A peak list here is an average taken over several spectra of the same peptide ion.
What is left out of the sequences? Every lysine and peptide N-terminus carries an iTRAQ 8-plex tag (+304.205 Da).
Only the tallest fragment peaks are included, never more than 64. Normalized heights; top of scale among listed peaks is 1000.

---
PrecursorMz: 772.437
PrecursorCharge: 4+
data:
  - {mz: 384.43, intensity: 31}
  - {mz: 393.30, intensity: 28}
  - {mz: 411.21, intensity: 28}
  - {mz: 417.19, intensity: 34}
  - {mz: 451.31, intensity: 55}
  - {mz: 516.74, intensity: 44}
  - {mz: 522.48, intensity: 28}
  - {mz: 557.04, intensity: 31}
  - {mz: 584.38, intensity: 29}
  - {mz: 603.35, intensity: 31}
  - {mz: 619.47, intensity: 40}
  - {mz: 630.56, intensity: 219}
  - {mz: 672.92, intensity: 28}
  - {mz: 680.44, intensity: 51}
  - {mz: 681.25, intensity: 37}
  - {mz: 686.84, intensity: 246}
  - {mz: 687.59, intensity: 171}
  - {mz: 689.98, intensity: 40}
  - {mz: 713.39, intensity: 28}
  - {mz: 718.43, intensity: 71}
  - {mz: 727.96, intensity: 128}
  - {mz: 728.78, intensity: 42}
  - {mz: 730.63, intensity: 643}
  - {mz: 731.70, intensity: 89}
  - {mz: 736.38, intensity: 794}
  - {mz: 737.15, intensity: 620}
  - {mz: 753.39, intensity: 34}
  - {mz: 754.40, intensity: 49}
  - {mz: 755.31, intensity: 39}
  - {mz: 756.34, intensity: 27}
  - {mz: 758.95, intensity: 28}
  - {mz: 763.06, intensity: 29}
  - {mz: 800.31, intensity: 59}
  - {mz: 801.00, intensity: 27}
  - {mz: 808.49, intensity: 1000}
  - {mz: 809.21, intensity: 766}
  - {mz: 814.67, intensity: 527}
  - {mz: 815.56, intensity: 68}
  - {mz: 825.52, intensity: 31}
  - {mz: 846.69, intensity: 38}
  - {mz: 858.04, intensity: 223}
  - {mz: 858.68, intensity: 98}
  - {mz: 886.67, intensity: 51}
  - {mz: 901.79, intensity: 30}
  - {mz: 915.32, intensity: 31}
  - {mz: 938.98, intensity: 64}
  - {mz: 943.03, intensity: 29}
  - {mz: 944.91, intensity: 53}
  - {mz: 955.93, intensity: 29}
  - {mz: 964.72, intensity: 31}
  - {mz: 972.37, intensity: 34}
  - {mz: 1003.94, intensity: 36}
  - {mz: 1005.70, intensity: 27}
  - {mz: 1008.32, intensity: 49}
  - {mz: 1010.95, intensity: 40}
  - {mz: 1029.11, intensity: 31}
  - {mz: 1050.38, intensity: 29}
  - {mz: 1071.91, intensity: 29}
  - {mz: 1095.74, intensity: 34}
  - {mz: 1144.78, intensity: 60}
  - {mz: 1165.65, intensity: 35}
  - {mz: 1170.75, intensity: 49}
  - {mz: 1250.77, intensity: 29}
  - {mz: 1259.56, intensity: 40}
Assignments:
mz,ion
451.31,y1 +K
522.48,y2 +A
680.44,y4 +SA
730.63,y11++
808.49,y13++ +GV
858.04,y14++ +V
1144.78,b9
1259.56,b10 +D
630.56,b10++
686.84,b11++ +L
736.38,b12++ +V
814.67,b14++ +GV
Ranking:
1) EMPIGGAALDLVGVPLPEETISAAK	90%
PTMs: only the fixed ones
Elemental formula: C124[13C]14H232N32[15N]2O42S
Monoisotopic mass: 3085.7194 Da
Explained intensity: 52%
Bond coverage: 8 of 24
From protein: 3-isopropylmalate dehydrogenase 2, chloroplastic (IMDH2, P93832)
Location: 80-104
Taxon: Arabidopsis thaliana
Order taken from the database: E1-L9, G13-V14, P15-I21, S22-A23

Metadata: Origin (species): Arabidopsis thaliana. Fragmentation | CID. Expect fragment mass errors of up to 0.5 m/z.